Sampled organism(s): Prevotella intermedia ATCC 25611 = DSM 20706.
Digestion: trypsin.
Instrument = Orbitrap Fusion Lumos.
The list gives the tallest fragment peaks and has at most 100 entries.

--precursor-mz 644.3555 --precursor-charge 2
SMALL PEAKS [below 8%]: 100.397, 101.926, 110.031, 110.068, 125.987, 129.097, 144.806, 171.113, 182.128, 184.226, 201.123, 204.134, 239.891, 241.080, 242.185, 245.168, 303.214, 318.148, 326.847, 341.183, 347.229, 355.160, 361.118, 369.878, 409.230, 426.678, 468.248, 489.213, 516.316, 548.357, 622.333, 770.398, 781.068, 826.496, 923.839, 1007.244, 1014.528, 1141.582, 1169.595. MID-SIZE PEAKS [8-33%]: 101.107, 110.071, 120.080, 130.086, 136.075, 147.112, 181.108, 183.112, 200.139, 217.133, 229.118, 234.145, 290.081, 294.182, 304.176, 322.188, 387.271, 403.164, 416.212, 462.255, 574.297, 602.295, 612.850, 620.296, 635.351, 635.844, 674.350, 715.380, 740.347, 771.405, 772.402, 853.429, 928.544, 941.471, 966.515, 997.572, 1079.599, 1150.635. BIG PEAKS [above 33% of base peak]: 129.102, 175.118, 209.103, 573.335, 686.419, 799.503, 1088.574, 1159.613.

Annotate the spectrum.
175.118 -> y1 | 387.271 -> y3 | 516.316 -> y4 | 573.335 -> y5 | 686.419 -> y6 | 799.503 -> y7 | 928.544 -> y8 | 1088.574 -> y9 | 1159.613 -> y10 | 200.139 -> b2 | 489.213 -> b4 | 602.295 -> b5 | 715.380 -> b6 | 772.402 -> b7 | 1014.528 -> b9 | 182.128 -> b2-H2O | 183.112 -> b2-NH3 | 101.107 -> a1 | 574.297 -> a5 | 635.351 -> precursor-H2O 2+ | 635.844 -> precursor-NH3 2+ | 171.113 -> int. LG | 290.081 -> int. C(cam)E | 361.118 -> int. AC(cam)E | 403.164 -> int. C(cam)EI

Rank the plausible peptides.
KAC(cam)EILGELVR (prob. 99%)

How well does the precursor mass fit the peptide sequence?
-4.0 ppm, based on a calculated m/z of 644.3581.

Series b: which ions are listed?
b2, b4, b5, b6, b7 and b9.